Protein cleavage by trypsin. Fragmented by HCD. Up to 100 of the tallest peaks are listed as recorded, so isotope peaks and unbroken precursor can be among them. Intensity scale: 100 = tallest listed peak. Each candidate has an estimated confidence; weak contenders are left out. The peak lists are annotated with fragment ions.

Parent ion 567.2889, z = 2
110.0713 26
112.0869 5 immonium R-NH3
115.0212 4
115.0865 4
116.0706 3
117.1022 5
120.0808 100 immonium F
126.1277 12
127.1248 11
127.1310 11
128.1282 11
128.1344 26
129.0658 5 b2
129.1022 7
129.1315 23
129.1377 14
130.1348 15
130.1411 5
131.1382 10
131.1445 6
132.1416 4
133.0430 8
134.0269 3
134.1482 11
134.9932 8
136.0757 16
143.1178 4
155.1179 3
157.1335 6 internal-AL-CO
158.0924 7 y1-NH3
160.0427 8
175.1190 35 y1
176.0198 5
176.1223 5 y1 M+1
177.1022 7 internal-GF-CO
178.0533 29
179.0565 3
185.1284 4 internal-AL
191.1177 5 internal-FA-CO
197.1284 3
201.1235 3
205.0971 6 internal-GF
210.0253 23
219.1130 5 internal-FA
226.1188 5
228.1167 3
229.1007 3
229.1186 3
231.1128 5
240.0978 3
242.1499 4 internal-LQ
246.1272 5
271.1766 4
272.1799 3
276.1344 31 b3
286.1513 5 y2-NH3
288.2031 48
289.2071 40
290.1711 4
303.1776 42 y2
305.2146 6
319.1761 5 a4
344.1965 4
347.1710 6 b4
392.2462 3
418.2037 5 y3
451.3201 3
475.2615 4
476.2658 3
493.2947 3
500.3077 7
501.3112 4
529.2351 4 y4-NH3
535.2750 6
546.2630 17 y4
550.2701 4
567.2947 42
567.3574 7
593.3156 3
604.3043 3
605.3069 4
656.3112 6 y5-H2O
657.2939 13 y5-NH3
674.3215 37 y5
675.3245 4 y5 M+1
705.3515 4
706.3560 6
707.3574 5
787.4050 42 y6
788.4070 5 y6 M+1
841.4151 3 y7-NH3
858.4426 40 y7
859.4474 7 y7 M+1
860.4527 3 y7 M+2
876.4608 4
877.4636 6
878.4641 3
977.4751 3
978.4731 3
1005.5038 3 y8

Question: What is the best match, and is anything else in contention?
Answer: AGFALQQDQR - firm

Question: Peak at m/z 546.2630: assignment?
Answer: m/z 546.2630 is assigned as y4, that is, the last 4 residues (QDQR), charge 1+.

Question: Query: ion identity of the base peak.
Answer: The ion observed at m/z 120.0808 is immonium F. It represents the immonium ion of phenylalanine.

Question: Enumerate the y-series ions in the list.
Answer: y1, y2, y3, y4, y5, y6, y7 and y8.